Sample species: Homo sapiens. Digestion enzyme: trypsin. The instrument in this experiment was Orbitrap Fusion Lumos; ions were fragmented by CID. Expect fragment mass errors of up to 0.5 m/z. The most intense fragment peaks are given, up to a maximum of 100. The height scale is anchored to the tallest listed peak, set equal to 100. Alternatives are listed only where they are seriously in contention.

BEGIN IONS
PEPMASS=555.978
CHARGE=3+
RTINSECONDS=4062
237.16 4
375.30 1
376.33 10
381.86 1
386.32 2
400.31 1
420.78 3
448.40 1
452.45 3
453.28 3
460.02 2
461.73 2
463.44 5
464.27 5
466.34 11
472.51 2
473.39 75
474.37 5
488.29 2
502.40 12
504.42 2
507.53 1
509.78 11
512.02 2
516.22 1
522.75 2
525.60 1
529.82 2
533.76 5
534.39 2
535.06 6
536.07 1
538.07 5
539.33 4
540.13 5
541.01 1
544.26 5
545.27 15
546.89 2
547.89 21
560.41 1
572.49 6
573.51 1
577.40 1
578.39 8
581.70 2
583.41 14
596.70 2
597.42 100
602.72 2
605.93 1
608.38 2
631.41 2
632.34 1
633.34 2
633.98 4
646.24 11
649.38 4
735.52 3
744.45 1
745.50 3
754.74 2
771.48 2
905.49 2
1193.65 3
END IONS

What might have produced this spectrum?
{"[TMT6plex]-HGAIYC[Carbamidomethyl]YVPK[TMT6plex]": "very high, 99%"}

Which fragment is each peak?
b8^2+	597.42
y2	473.39
b7^2+	547.89
b9^2+	646.24
b6^2+	466.34
y1	376.33
y3	572.49
y2 13C	474.37
y2^2+	237.16
y4	735.52
b8	1193.65
b5	771.48
b4	608.38
y3 13C	573.51

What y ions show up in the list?
y1, y2, y3 and y4.

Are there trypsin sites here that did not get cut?
No, none.